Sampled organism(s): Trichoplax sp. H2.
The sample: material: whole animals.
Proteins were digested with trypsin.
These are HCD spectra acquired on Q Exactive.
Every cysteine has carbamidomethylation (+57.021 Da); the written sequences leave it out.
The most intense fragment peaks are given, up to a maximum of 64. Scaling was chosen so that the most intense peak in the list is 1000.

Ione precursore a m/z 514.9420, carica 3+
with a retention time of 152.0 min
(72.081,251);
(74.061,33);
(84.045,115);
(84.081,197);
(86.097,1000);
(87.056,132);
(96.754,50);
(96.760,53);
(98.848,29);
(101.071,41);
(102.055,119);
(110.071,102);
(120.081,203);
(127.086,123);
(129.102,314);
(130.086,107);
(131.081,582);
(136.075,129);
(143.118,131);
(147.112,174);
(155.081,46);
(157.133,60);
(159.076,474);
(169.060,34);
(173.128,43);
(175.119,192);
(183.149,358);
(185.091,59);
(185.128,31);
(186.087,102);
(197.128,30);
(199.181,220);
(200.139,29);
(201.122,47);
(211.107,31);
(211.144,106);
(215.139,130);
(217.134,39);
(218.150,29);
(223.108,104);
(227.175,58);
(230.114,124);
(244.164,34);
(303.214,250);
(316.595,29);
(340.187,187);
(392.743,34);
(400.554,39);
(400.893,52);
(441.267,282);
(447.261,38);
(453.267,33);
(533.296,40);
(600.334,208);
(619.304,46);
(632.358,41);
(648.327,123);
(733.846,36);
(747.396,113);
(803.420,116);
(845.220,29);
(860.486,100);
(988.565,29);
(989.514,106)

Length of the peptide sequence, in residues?
Residues: 14.

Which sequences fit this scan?
  SAANPIEIVTEDKR (99%)

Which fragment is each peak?
72.081 immonium V | 74.061 immonium T | 84.045 immonium E-H2O | 84.081 immonium K-NH3 | 86.097 immonium L/I | 87.056 immonium N | 102.055 immonium E | 131.081 a2 | 159.076 b2 | 173.128 VT-CO internal | 175.119 y1 | 183.149 PI-CO internal | 186.087 AN internal | 201.122 VT internal | 211.144 PI internal | 230.114 b3 | 303.214 y2 | 340.187 PIE internal | 453.267 PIEI internal | 600.334 y10++ | 648.327 y5 | 747.396 y6 | 860.486 y7 | 989.514 y8

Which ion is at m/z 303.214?
m/z 303.214: y2, the last 2 residues (KR), charge 1+.

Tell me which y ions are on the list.
y1, y2, y5, y6, y7, y8 and y10.

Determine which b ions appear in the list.
b2 and b3.

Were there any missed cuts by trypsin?
1 missed, following K13.